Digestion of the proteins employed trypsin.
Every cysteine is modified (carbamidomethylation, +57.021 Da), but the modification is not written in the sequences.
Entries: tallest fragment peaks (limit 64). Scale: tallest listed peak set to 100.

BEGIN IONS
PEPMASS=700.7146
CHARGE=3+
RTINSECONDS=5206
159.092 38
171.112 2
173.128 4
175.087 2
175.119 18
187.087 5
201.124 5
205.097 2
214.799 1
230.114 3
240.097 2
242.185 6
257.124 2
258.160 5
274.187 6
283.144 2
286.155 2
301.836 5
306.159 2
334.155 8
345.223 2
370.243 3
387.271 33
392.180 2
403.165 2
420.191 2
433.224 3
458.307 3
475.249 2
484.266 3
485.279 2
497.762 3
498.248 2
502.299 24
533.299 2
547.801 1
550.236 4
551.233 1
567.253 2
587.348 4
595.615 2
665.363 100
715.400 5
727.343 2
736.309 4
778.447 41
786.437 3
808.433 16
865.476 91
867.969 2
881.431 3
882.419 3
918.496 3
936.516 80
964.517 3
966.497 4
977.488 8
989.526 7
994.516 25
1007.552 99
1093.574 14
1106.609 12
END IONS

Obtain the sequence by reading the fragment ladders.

Neutral precursor mass: 2099.122 Da, from m/z 700.7146 at charge 3+.

Start at 19.018 (water plus a proton) and follow the y series from the C-terminus:
y1 175.119: +156.101 = R
y2 274.187: +99.068 = V
y3 387.271: +113.084 = L/I
y4 502.299: +115.028 = D
y5 665.363: +163.064 = Y
y6 778.447: +113.084 = L/I
y7 865.476: +87.029 = S
y8 936.516: +71.040 = A
y9 1007.552: +71.036 = A
y10 1106.609: +99.057 = V
The whole peptide (MH+) lies 993.52 above the last y ion, matching a gap of unknown composition

b series, N-terminal end first, starting from the mass of a proton (1.007):
b2 242.185: +241.178 = tentatively K + L/I, order unknown
b3 370.243: +128.058 = Q
b ion 808.433: +438.190 = a gap of unknown composition
b ion 994.516: +186.083 = W
b ion 1093.574: +99.058 = V

That gives (241.178 Da)Q(438.190 Da)WVAASLYDLVR; these steps do not settle the rest. Leu and Ile weigh the same, so both are written L.

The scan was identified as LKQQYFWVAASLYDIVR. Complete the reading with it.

The gap of 241.178 is LK, calculated 241.179.
The gap of 438.190 is QYF, calculated 438.190.
Calculated mass 2099.120 Da; observed 2099.122 Da.

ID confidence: 0.99
Peak identities: 159.092 W immonium | 171.112 int VA | 173.128 int SL-CO | 175.119 y1 | 201.124 int SL | 230.114 int AAS | 242.185 b2 | 257.124 int QQ | 258.160 int WV-CO | 274.187 y2 | 286.155 int WV | 306.159 int FW-CO | 334.155 int FW | 370.243 b3 | 387.271 y3 | 392.180 int LYD | 433.224 int FWV | 485.279 y4-NH3 | 497.762 b7^2 | 502.299 y4 | 567.253 int QQYF | 665.363 y5 | 778.447 y6 | 808.433 b6 | 865.476 y7 | 918.496 y8-H2O | 936.516 y8 | 977.488 b7-NH3 | 989.526 y9-H2O | 994.516 b7 | 1007.552 y9 | 1093.574 b8 | 1106.609 y10